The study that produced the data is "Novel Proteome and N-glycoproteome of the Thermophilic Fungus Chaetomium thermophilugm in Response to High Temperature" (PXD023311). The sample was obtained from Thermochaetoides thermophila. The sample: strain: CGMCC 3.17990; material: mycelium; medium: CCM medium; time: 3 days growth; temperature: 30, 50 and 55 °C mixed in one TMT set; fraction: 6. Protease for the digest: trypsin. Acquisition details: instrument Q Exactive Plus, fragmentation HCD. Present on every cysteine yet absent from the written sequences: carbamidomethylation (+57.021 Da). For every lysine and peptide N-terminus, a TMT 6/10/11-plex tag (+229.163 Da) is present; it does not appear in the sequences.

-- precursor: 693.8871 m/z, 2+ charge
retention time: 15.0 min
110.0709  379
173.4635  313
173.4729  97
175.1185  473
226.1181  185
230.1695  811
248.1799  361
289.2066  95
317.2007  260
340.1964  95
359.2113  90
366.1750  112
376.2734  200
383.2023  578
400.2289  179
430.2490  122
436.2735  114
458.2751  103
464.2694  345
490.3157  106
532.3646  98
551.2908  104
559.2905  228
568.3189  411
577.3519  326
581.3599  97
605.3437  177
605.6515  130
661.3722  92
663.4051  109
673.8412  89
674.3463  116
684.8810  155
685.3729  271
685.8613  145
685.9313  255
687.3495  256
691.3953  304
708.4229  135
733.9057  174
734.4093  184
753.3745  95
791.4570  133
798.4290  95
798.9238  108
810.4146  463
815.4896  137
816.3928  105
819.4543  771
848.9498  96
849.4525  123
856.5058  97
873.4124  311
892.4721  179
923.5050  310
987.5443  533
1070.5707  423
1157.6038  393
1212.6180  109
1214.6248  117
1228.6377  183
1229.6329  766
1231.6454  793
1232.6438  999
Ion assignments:
175.1185: y_1
230.1695: tag ion
289.2066: a_1
317.2007: b_1
383.2023: y_3-NH3
400.2289: y_3
436.2735: a_2
464.2694: b_2
551.2908: y_5-NH3
568.3189: y_5
577.3519: b_3
663.4051: a_4
684.8810: precursor-H2O(2+)
685.3729: precursor-NH3(2+)
691.3953: b_4
791.4570: a_5
810.4146: y_7
819.4543: b_5
923.5050: y_8
987.5443: b_7
1070.5707: y_9
Proposed peptide: SFINQPAPQR
Chance of being right: 99%
Modified residues: only the fixed ones | Calculated mass: 1385.7618 Da | Mass error: -1.6 ppm | Share of listed intensity explained: 44% | Backbone bonds with an ion: 7 of 9 | Protein: Large ribosomal subunit protein uL23m (CTHT_0033240, G0S5K1) | Protein positions: 76-85 | Neutral mass: 1385.760 Da | Order taken from the database: P6-A7, P8-Q9